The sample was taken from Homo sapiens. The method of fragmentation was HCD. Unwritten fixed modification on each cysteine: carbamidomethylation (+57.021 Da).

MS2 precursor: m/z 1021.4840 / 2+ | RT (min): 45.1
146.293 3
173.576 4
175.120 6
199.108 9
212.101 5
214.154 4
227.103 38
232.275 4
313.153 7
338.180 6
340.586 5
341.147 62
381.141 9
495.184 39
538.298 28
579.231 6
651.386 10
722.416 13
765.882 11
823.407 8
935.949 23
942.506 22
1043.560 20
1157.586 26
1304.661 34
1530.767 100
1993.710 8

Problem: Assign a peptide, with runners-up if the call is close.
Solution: GNPENPEFNTGYAITVYR
Conf.: 99%

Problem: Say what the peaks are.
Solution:
m/z 175.120: y1
m/z 338.180: y2
m/z 538.298: y4
m/z 651.386: y5
m/z 722.416: y6
m/z 942.506: y8
m/z 1043.560: y9
m/z 1157.586: y10
m/z 1304.661: y11
m/z 1530.767: y13
m/z 765.882: y13^2
m/z 935.949: y16^2
m/z 381.141: b4-NH3
m/z 495.184: b5-NH3
m/z 199.108: int(PE-CO)
m/z 212.101: int(NP)
m/z 227.103: int(PE)
m/z 341.147: int(NPE)

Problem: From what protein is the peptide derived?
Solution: Protein IFIT1 homolog B (IFIT1B, Q5T764), residues 170 to 187.

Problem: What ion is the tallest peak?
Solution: m/z 1530.767 represents y13, namely the last 13 residues (PEFNTGYAITVYR), charge 1+.

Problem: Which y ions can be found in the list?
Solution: y1, y2, y4, y5, y6, y8, y9, y10, y11, y13 and y16.